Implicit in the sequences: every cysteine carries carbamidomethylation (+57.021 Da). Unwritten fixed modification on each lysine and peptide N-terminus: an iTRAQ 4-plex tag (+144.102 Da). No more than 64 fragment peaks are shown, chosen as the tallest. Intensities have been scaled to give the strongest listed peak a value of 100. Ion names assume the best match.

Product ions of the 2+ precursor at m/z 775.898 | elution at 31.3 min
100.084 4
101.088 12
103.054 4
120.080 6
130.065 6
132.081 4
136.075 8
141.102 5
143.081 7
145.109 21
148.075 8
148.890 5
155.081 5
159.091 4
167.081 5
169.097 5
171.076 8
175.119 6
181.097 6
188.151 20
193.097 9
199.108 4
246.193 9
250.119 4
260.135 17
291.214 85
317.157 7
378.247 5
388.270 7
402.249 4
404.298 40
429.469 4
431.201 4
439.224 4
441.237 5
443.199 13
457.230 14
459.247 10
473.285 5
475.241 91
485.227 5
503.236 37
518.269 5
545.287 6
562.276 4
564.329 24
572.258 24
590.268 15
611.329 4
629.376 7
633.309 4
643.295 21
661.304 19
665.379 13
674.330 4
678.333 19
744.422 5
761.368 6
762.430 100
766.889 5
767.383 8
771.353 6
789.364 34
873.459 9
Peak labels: 145.11 [whole tag] | 159.09 [W immonium] | 181.10 [internal PT-H2O] | 199.11 [internal PT] | 260.14 [b1] | 291.21 [y1] | 317.16 [b2] | 404.30 [y2] | 475.24 [a3] | 485.23 [b3-H2O] | 503.24 [b3] | 562.28 [a4] | 564.33 [y3] | 572.26 [b4-H2O] | 590.27 [b4] | 633.31 [a5] | 643.30 [b5-H2O] | 661.30 [b5] | 665.38 [y4] | 744.42 [y5-H2O] | 761.37 [a6] | 762.43 [y5] | 766.89 [p-H2O(2+)] | 767.38 [p-NH3(2+)] | 771.35 [b6-H2O] | 789.36 [b6] | 873.46 [y6-NH3]
Candidate: DGWSAQPTCIK, 99%
Modifications: only the fixed ones
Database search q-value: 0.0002
Source protein: Complement factor H (CFH, P08603)
Residues whose order the peaks leave open: none

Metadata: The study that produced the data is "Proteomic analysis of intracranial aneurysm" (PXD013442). The sample originates from Homo sapiens. Experimental condition: material: brain vessel tissue; groups in itraq mix: control and three intracranial aneurysm subgroups (pooled). Protease used: trypsin. Instrument and fragmentation method: LTQ Orbitrap, HCD.